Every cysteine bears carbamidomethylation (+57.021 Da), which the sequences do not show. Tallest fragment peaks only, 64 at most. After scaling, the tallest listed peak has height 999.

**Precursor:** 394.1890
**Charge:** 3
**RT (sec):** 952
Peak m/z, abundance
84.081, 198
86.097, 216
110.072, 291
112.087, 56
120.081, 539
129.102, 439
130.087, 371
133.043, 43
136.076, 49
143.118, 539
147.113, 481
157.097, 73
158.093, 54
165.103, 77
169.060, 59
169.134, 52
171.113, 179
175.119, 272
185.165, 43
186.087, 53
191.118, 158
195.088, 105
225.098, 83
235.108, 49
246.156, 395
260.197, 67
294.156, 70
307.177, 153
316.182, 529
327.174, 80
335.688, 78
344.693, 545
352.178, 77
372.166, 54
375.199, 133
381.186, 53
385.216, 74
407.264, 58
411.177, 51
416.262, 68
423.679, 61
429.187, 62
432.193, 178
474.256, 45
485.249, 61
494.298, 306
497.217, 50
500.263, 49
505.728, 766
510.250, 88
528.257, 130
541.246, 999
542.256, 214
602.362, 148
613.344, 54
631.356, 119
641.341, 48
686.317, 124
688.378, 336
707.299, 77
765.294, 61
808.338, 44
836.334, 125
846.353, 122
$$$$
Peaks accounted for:
* 112.09 = imm(R-NH3)
* 120.08 = imm(F)
* 133.04 = imm(C(cam))
* 143.12 = a2
* 158.09 = y1-NH3
* 171.11 = b2
* 175.12 = y1
* 246.16 = y2
* 352.18 = y6^2+
* 375.20 = y3
* 423.68 = y7-NH3^2+
* 432.19 = y7^2+
* 497.22 = y8-NH3^2+
* 505.73 = y8^2+
* 541.25 = y9^2+
* 686.32 = y6-NH3
* 846.35 = y7-NH3
Likeliest peptide: VAFCGRDEAR
Probability: 99%
PTMs: only the fixed ones | Molecular formula: C48H77N17O16S | Mass error: -0.3 ppm | Intensity explained: 41% | Backbone bonds with an ion: 7 of 9 | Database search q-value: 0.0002 | Precursor neutral mass: 1179.545 Da | Residues the ladder does not order: G5-D7

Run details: The sample was obtained from Frankia alni ACN14a. The sample: strain: ACN14a. The protease used was trypsin. Note that the instrument was Q Exactive.